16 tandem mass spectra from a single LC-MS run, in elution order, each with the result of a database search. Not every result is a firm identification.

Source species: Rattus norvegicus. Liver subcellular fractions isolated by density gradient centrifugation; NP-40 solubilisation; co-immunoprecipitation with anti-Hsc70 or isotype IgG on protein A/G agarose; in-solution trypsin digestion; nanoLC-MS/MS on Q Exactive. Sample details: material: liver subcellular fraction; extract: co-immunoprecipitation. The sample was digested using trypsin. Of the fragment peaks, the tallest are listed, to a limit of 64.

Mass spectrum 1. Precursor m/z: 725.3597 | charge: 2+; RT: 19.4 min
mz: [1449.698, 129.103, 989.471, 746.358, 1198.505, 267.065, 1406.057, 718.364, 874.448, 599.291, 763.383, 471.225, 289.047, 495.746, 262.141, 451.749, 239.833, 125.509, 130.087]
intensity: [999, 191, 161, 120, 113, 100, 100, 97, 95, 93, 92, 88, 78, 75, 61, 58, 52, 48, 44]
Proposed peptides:
  RNAEQFKDQADK, probability 99%
Modifications: none; Elemental formula: C60H96N20O22; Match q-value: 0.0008
Explained peaks:
262.141: y2
471.225: b4
599.291: b5
746.358: b6
874.448: b7
989.471: b8
129.103: y1-H2O
130.087: y1-NH3
718.364: a6
1449.698: p

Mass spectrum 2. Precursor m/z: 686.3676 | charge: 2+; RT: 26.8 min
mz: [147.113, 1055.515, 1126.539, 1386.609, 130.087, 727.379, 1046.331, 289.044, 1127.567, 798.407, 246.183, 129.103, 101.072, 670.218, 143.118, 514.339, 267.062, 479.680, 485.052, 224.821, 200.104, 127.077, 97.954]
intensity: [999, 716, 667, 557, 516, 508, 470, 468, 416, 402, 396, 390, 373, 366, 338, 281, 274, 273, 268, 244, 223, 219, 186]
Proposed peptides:
  GILRGDDAQEAVK, probability 90%
Modifications: none; Elemental formula: C57H98N18O21; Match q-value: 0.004
Explained peaks:
147.113: y1
246.183: y2
727.379: b7
798.407: b8
1055.515: b10
1126.539: b11
129.103: y1-H2O
130.087: y1-NH3
143.118: a2
200.104: internal AQ
101.072: immonium Q

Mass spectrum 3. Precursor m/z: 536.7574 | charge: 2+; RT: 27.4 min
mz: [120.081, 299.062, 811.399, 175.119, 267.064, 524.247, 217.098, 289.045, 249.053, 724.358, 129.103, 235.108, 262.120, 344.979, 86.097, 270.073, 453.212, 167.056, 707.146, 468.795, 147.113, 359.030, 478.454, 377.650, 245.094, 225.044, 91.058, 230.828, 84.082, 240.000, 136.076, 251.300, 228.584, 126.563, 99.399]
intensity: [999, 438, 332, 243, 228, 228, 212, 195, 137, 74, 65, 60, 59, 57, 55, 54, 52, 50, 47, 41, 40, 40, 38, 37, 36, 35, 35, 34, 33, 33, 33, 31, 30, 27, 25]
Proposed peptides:
  FNSSIAYDR, probability 99%
Modifications: none; Elemental formula: C47H69N13O16; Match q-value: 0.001
Explained peaks:
175.119: y1
453.212: y3
524.247: y4
724.358: y6
811.399: y7
262.120: b2
245.094: b2-NH3
235.108: internal AY
86.097: immonium L/I
120.081: immonium F
136.076: immonium Y

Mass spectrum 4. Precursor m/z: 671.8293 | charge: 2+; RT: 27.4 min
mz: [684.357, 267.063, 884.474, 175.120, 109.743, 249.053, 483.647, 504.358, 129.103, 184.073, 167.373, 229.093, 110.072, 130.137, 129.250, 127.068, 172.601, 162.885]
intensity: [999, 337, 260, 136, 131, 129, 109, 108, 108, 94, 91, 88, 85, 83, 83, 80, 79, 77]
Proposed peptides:
  NNTESLPQHFR, probability 90%
Modifications: none; Elemental formula: C57H87N19O19; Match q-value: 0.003
Explained peaks:
175.120: y1
684.357: y5
884.474: y7
229.093: b2
110.072: immonium H

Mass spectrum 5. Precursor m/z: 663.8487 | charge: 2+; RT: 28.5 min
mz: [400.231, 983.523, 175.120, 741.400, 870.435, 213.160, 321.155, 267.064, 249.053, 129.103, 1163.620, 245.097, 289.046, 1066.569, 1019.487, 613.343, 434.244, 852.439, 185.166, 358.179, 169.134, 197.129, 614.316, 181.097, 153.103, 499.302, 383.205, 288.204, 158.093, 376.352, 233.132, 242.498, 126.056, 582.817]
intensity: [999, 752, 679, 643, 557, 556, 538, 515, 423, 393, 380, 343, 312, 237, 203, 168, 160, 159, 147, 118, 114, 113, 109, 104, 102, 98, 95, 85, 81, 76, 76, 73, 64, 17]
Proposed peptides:
  VPM(+15.99)LEQNVPGAR, probability 99%
Modifications: oxidation on M3; Elemental formula: C56H95N17O18S; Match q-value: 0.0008
Explained peaks:
175.120: y1
400.231: y4
499.302: y5
613.343: y6
741.400: y7
870.435: y8
983.523: y9
614.316: y11²⁺
197.129: b2
158.093: y1-NH3
383.205: y4-NH3
852.439: y8-H2O
1066.569: y10-CH4SO
1163.620: y11-CH4SO
169.134: a2
245.097: internal PM(+15.99)
358.179: internal PM(+15.99)L

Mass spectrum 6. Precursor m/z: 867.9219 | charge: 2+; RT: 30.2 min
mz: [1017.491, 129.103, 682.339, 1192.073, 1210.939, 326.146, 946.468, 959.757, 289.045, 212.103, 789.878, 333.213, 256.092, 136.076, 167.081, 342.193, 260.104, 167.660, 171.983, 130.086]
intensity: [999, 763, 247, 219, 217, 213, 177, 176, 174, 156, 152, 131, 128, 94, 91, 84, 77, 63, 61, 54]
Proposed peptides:
  TKPNNYATYYADSVK, probability 90%
Modifications: none; Elemental formula: C78H115N19O26; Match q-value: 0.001
Explained peaks:
333.213: y3
682.339: y6
946.468: y8
1017.491: y9
129.103: y1-H2O
130.086: y1-NH3
326.146: internal PNN
136.076: immonium Y

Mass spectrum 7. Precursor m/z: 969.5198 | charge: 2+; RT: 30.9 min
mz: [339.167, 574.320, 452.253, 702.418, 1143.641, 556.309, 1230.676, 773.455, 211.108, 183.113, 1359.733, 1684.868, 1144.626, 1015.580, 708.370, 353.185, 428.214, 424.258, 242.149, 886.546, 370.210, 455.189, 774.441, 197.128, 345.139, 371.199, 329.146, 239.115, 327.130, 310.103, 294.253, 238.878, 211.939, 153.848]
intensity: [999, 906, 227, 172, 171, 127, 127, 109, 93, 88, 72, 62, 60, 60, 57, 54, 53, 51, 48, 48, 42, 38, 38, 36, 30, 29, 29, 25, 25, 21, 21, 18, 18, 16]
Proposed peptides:
  (-17.03)-QVQLQQSGAELAKPGSSVK, probability 99%
Modifications: cyclisation to pyroglutamate on the N-terminus; Elemental formula: C83H140N24O29; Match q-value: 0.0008
Explained peaks:
574.320: y6
702.418: y7
773.455: y8
886.546: y9
1015.580: y10
1143.641: y12
1230.676: y13
211.108: b2
339.167: b3
452.253: b4
708.370: b6
556.309: y6-H2O
183.113: a2
424.258: a4
242.149: internal QL
329.146: internal PGSS
370.210: internal QLQ
428.214: internal PGSSV

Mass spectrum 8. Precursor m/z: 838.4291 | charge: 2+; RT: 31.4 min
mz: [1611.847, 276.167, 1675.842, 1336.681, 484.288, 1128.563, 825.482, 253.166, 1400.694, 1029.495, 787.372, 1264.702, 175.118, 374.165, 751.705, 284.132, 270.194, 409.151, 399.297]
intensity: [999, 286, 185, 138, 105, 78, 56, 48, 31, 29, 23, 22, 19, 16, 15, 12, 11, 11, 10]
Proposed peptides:
  IRVDVLENQAM(+15.99)DTR, probability 90%
Modifications: oxidation on M11; Elemental formula: C68H118N22O25S; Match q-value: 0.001
Explained peaks:
175.118: y1
276.167: y2
270.194: b2
484.288: b4
825.482: b7
1400.694: b12
374.165: y3-NH3
787.372: y7-CH4SO
1029.495: y9-CH4SO
1128.563: y10-CH4SO
253.166: b2-NH3
1336.681: b12-CH4SO
1675.842: p

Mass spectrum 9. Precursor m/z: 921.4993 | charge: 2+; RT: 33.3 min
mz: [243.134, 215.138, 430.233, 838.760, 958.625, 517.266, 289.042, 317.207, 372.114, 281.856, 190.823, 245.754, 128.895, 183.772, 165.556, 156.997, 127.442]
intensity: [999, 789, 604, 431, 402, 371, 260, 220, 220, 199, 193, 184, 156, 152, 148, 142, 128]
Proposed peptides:
  EIVLTQSPTTIAASPGEK, probability 60%
Explained peaks:
430.233: y4
517.266: y5
243.134: b2
215.138: a2

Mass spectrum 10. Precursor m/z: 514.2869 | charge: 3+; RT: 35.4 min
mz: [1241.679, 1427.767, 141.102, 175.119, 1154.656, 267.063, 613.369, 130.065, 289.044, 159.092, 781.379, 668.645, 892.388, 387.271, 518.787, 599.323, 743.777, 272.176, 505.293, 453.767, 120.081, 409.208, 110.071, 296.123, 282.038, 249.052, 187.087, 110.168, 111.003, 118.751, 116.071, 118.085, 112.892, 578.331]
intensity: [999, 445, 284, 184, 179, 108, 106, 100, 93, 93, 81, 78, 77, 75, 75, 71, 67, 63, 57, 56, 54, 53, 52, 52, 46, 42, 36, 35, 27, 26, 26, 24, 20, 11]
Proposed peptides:
  LWSTFHRPELVR, probability 99%
Modifications: none; Elemental formula: C72H109N21O17; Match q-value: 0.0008
Explained peaks:
175.119: y1
387.271: y3
613.369: y5
453.767: y7²⁺
1154.656: y9
1241.679: y10
1427.767: y11
518.787: y8-NH3²⁺
272.176: a2
110.071: immonium H
120.081: immonium F
159.092: immonium W

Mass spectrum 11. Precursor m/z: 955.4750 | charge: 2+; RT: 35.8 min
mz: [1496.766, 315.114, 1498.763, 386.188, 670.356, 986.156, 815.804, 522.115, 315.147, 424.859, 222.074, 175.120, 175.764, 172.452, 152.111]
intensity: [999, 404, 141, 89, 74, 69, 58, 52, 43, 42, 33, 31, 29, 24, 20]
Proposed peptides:
  C(+57.02)PGVPSGLETLEETPAPR, probability 60%
Explained peaks:
175.120: y1
670.356: y6
1496.766: y14
315.114: b3

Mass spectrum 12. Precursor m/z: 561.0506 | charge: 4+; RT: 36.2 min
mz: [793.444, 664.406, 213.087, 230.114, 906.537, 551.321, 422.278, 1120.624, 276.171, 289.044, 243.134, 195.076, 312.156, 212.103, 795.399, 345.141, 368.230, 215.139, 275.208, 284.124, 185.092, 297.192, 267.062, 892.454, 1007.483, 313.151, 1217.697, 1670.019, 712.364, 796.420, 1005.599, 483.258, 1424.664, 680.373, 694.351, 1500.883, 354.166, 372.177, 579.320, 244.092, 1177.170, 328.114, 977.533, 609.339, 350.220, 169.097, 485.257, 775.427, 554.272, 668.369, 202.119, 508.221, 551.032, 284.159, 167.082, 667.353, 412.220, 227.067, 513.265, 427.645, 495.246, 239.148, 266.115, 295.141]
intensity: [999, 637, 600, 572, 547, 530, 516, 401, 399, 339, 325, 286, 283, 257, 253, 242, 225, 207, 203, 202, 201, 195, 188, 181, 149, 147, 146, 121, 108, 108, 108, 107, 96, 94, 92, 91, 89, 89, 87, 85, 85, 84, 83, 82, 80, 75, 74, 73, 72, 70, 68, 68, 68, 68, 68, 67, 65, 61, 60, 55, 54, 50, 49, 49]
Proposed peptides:
  TQDPAKAPNTPDVLEIEFKK, probability 99%
Modifications: none; Elemental formula: C100H161N25O33; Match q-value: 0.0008
Explained peaks:
275.208: y2
422.278: y3
551.321: y4
664.406: y5
793.444: y6
906.537: y7
1005.599: y8
1120.624: y9
1217.697: y10
609.339: y10²⁺
230.114: b2
345.141: b3
712.364: b7
775.427: y6-H2O
212.103: b2-H2O
213.087: b2-NH3
328.114: b3-NH3
312.156: b6-H2O²⁺
694.351: b7-H2O
1007.483: b10-NH3
202.119: a2
169.097: internal PA
215.139: internal LE-CO
243.134: internal LE
244.092: internal QD
276.171: internal FK
284.124: internal DPA
295.141: internal PNT-H2O
297.192: internal PAK
313.151: internal PNT
354.166: internal EIE-H2O
368.230: internal PAKA
372.177: internal EIE
412.220: internal DPAK

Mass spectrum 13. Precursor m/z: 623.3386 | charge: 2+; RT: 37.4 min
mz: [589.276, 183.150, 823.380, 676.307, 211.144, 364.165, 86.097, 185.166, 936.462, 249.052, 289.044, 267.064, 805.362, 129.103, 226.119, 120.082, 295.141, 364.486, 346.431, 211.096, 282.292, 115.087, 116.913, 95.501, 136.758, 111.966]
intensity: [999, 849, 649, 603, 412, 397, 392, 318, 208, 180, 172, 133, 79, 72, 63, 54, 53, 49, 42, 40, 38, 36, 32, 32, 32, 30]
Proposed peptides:
  VIPLFSPQC(+57.02)GK, probability 99%
Modifications: carbamidomethylation on C9; Elemental formula: C57H92N14O15S; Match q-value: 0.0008
Explained peaks:
364.165: y3
589.276: y5
295.141: y5²⁺
676.307: y6
823.380: y7
936.462: y8
129.103: y1-H2O
805.362: y7-H2O
185.166: a2
183.150: internal IP-CO
211.144: internal IP
226.119: internal PQ
86.097: immonium L/I
120.082: immonium F

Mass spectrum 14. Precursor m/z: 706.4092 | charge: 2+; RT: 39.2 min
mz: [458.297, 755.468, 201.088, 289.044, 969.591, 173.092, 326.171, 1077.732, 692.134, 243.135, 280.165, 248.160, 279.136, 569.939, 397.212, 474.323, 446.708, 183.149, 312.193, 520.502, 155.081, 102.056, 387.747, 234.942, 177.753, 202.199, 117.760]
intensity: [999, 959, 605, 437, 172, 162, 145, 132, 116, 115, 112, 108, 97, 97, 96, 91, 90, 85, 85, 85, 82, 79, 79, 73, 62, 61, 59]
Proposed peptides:
  AELETLPSLPITK, probability 90%
Modifications: none; Elemental formula: C64H110N14O21; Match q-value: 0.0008
Explained peaks:
248.160: y2
458.297: y4
755.468: y7
969.591: y9
201.088: b2
173.092: a2
243.135: internal EL
312.193: internal TLP
102.056: immonium E

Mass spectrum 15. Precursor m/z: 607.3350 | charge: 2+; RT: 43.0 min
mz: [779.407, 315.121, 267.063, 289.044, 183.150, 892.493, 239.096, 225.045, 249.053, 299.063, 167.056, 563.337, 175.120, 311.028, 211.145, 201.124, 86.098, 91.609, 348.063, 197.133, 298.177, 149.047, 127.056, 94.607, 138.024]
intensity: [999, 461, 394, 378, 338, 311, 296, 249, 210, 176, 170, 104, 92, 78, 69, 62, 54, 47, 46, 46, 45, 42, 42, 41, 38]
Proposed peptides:
  (-17.03)-QIPLSEQFLR, probability 90%
Modifications: cyclisation to pyroglutamate on the N-terminus; Elemental formula: C56H88N14O16; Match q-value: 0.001
Explained peaks:
175.120: y1
563.337: y4
892.493: y7
779.407: b7
298.177: internal PLS
86.098: immonium L/I

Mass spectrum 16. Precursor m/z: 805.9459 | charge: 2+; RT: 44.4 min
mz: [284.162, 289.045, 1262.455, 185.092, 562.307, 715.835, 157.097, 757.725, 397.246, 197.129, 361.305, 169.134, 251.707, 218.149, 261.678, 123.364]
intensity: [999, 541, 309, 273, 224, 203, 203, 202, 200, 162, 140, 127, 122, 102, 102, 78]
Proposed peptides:
  SPVLLDDPVLC(+57.02)AIAK, probability 90%
Modifications: carbamidomethylation on C11; Elemental formula: C72H123N17O22S; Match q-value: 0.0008
Explained peaks:
218.149: y2
562.307: y5
185.092: b2
284.162: b3
397.246: b4
157.097: a2
169.134: internal PV-CO
197.129: internal PV